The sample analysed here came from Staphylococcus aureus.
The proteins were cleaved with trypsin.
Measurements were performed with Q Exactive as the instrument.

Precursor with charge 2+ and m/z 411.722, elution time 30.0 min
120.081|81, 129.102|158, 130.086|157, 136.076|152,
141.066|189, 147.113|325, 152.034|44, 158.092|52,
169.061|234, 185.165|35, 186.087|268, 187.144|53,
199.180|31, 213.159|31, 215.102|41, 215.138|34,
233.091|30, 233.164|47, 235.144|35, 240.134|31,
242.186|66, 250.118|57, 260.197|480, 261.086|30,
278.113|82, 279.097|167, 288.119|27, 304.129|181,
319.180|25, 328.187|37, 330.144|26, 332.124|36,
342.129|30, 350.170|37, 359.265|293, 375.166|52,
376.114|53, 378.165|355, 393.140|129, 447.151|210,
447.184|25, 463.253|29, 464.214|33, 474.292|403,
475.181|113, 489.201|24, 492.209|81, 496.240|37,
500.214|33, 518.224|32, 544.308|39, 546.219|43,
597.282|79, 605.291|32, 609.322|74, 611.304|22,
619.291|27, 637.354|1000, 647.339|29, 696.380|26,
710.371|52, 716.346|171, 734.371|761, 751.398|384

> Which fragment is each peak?
637.354 y5
734.371 y6-NH3
260.197 y2
474.292 y4
751.398 y6
378.165 int. YDV
147.113 y1
359.265 y3
186.087 b2
169.061 b2-NH3
447.151 b4-NH3
279.097 int. YD
129.102 y1-H2O
130.086 y1-NH3
136.076 imm(Y)
393.140 int. NYD
278.113 int. NY
492.209 int. NYDV
242.186 y2-H2O
250.118 int. NY-CO
158.092 a2
546.219 b5-NH3
215.102 int. DV
328.187 int. DVL
332.124 b3-NH3
185.165 int. VL-CO
213.159 int. VL
319.180 y5²⁺

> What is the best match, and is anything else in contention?
#1 ANYDVLK - 99%

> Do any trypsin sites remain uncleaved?
None.